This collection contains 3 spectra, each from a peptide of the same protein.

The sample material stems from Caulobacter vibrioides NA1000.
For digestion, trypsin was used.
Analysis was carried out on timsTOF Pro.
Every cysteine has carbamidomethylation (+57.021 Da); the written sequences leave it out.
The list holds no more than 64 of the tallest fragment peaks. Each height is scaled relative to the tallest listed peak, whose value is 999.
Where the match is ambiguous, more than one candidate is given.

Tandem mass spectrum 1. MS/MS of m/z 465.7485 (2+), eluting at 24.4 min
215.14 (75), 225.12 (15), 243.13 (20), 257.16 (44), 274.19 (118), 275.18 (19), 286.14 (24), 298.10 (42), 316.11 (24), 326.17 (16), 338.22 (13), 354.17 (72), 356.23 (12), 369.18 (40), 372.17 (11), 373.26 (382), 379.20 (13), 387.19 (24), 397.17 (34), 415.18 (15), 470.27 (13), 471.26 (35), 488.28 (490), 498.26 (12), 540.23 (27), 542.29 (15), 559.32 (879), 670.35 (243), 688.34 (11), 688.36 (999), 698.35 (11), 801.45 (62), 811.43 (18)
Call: ELEADVVR
Chance of being right: 0.99
Explained peaks:
688.36	y6
559.32	y5
488.28	y4
373.26	y3
670.35	y6-H2O
274.19	y2
215.14	a2
354.17	b3-H2O
801.45	y7
257.16	y2-NH3
298.10	EAD-H2O internal
471.26	y4-NH3
540.23	b5-H2O
286.14	ADV internal
316.11	EAD internal
243.13	b2
415.18	EADV internal
225.12	b2-H2O
542.29	y5-NH3
470.27	y4-H2O
356.23	y3-NH3
372.17	b3

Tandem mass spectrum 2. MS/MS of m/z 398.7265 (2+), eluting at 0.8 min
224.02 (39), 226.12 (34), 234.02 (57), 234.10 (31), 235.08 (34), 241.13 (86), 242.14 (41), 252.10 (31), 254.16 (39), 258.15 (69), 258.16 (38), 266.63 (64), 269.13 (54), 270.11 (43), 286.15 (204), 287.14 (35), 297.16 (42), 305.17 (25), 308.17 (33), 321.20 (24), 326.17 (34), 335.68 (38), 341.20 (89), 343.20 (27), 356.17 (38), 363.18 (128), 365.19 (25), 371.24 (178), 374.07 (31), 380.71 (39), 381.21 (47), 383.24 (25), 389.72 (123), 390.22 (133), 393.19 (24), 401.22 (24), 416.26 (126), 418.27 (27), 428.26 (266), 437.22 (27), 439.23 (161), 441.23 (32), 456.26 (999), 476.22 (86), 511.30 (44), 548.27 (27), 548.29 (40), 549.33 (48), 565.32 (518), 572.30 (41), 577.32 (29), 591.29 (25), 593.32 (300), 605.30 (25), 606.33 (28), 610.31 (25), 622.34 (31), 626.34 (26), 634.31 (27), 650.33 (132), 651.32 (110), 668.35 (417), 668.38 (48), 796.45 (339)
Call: REIGHGK
Chance of being right: 0.85
Explained peaks:
456.26	b4
565.32	a5
796.45	precursor
593.32	b5
428.26	a4
286.15	b2
371.24	a3
439.23	b4-NH3
390.22	precursor-NH3^2
650.33	b6
389.72	precursor-H2O^2
341.20	y3
269.13	b2-NH3
511.30	y5
297.16	b5^2
258.16	a2
308.17	IGH internal
622.34	a6
437.22	EIGH internal

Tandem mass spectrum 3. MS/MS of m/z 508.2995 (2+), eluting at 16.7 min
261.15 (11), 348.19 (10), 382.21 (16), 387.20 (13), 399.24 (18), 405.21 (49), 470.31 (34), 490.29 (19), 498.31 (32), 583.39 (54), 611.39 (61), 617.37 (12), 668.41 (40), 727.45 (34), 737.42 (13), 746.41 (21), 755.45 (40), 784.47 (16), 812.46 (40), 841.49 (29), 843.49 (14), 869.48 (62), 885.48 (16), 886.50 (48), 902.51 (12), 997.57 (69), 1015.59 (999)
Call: IREVIGSGGK
Chance of being right: 0.99
Explained peaks:
1015.59	precursor
869.48	b9
611.39	b5
583.39	a5
405.21	y5
812.46	b8
668.41	b6
755.45	b7
470.31	a4
727.45	a7
498.31	b4
841.49	a9
746.41	y8
399.24	b3
382.21	b3-NH3
885.48	y9-NH3
784.47	a8
387.20	y5-H2O
737.42	b7-H2O
617.37	y7
902.51	y9
261.15	y3
348.19	y4

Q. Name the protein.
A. Polyribonucleotide nucleotidyltransferase (pnp, B8GWZ0).

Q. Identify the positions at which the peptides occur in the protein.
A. ELEADVVR (301-308), REIGHGK (401-407), IREVIGSGGK (567-576).

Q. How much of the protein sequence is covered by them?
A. 25 out of 712 residues (4%).